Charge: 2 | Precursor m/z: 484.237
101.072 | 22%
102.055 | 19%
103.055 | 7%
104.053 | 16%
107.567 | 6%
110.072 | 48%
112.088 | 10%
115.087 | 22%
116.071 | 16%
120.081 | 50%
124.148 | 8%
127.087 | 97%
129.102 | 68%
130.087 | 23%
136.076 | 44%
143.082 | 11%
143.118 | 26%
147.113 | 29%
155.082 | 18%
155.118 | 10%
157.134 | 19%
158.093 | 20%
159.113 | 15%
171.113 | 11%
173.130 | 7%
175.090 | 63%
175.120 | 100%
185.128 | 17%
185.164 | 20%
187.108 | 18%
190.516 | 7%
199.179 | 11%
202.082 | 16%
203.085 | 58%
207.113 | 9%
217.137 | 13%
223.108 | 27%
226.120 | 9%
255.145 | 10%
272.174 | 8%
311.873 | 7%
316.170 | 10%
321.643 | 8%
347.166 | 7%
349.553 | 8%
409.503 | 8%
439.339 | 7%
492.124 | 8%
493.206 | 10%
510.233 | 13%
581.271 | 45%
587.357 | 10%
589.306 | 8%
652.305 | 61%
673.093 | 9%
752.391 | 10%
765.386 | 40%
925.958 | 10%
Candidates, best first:
1. AMLAAYGDR - 0.99
PTMs: none
Calculated mass: 966.4593 Da
Bond coverage: 6 of 8
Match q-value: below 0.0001
Protein match: PF05673 family protein (L490_4250, A0ABR4RJ77)
Measured neutral mass: 966.459 Da
Order not shown by the fragments: A1-M2, G7-D8
Labelled peaks: 175.12 y1, 347.17 y3, 510.23 y4, 581.27 y5, 652.31 y6, 765.39 y7, 203.09 b2, 316.17 b3, 158.09 y1-NH3, 493.21 y4-NH3, 175.09 a2, 104.05 immonium M, 112.09 immonium R-NH3, 136.08 immonium Y

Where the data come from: Species: Bordetella bronchiseptica. Sample details: material: cells; medium: Stainer-Scholte medium. Digestion was done with trypsin. Spectra from Q Exactive.